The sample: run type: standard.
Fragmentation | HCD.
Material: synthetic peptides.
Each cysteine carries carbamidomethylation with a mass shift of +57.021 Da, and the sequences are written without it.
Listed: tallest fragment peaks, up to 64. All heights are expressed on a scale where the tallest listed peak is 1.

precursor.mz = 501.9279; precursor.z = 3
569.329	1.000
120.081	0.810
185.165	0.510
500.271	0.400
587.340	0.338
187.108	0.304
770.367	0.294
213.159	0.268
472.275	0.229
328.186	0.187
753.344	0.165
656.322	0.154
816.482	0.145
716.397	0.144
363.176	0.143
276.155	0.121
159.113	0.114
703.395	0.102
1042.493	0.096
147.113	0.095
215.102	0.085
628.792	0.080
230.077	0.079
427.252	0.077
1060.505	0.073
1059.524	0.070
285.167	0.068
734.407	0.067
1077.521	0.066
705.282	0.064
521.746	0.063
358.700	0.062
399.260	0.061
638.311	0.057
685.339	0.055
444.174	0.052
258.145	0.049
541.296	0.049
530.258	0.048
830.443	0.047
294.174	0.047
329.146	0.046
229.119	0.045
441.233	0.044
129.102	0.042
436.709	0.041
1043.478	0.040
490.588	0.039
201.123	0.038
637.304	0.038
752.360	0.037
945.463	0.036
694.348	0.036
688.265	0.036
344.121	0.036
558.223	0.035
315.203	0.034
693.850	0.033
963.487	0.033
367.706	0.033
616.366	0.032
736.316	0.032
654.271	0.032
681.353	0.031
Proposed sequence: VLDVNDNFPTLEK
Probability: 0.99
Runners-up: n/a
Modified residues: none
Elemental formula: C67H106N16O23
Calculated mass: 1502.7617 Da
Backbone bonds with an ion: 9 of 12
Precursor neutral mass: 1502.762 Da
Residues the ladder does not order: V1-L2, P9-L11
Peak annotations:
147.113 → y1
276.155 → y2
587.340 → y5
294.174 → y5^2
734.407 → y6
367.706 → y6^2
963.487 → y8
1077.521 → y9
213.159 → b2
328.186 → b3
427.252 → b4
541.296 → b5
656.322 → b6
770.367 → b7
129.102 → y1-18
258.145 → y2-18
472.275 → y4-18
569.329 → y5-18
285.167 → y5-18^2
716.397 → y6-18
358.700 → y6-18^2
830.443 → y7-18
945.463 → y8-18
1060.505 → y9-17
530.258 → y9-18^2
637.304 → y11-18^2
693.850 → y12-18^2
694.348 → y12-17^2
638.311 → b6-18
752.360 → b7-18
753.344 → b7-17
185.165 → a2
399.260 → a4
187.108 → int. DV-28
201.123 → int. LD-28
215.102 → int. DV
229.119 → int. LD
230.077 → int. ND
329.146 → int. DVN
344.121 → int. NDN
441.233 → int. PTLE
444.174 → int. DVND
120.081 → F immonium